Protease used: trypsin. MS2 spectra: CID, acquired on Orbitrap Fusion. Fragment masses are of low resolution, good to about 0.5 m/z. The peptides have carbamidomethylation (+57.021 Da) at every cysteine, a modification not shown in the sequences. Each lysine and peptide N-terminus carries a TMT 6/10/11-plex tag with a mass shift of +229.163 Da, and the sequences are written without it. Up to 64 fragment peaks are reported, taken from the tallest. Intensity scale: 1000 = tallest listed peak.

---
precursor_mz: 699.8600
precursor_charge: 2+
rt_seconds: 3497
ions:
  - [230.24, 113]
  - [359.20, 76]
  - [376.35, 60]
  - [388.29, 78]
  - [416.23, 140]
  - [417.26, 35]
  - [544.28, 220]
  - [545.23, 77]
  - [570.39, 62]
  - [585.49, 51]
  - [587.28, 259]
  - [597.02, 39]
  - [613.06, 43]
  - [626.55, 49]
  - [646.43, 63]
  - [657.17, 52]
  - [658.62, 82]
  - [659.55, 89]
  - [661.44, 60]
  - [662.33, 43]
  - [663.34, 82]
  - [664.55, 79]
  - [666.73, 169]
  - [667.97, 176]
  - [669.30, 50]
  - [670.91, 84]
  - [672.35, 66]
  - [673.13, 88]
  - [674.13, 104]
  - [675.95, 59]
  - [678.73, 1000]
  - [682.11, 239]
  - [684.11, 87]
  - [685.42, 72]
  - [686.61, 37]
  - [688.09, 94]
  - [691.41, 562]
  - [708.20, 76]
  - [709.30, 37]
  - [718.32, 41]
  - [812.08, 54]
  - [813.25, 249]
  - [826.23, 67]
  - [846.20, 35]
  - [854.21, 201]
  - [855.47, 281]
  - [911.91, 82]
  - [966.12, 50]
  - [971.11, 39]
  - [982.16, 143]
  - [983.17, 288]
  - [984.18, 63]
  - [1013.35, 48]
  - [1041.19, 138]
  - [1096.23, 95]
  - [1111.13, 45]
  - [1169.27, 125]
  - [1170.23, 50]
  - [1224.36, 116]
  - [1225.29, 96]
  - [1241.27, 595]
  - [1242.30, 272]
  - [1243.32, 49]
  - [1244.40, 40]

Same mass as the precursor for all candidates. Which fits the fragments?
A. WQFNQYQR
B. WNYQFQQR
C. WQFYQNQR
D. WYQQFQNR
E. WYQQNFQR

(C)

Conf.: firm, 99%
Peak labels:
- 416.23: b1
- 417.26: b1 M+1
- 544.28: b2
- 663.34: a3
- 673.13: b3-H2O
- 674.13: b3-NH3
- 708.20: y5
- 709.30: y5 M+1
- 826.23: a4
- 854.21: b4
- 982.16: b5
- 983.17: y7
- 984.18: y7 M+1
- 1096.23: b6
- 1224.36: b7
- 1225.29: b7 M+1